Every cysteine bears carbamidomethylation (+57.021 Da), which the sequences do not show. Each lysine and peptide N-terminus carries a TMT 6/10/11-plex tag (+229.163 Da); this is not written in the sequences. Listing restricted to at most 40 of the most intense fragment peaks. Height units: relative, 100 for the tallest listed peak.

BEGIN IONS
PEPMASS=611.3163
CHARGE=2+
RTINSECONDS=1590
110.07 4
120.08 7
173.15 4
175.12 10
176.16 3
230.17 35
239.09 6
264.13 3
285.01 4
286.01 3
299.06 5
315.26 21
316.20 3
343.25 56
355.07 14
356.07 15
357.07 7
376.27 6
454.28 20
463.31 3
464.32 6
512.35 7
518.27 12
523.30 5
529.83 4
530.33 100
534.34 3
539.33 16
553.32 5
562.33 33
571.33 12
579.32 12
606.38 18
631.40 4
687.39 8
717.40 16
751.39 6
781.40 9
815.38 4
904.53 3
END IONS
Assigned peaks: 175.12 [y1 +R], 518.27 [y4 +PVM(ox)], 343.25 [b1 +L], 454.28 [y4-64], 781.40 [y7-98], 815.38 [y7-64], 606.38 [b4-98], 315.26 [a1], 562.33 [parent-98(2+)], 579.32 [parent-64(2+)], 230.17 [whole tag]
Putative IDs: {"LPPS(ph)PVM(ox)R": "55%", "IPPS(ph)PVM(ox)R": "35%"}
Precursor neutral mass: 1220.618 Da

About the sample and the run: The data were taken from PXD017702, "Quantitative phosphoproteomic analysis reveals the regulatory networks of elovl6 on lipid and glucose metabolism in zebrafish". The sample is from Danio rerio. Sample details: material: liver; extract: IMAC phosphopeptide enrichment; tmt mix: wild type and elovl6 knockout livers. Digestion of the proteins employed trypsin. The fragmentation method was HCD, and the measurements were made on Q Exactive Plus.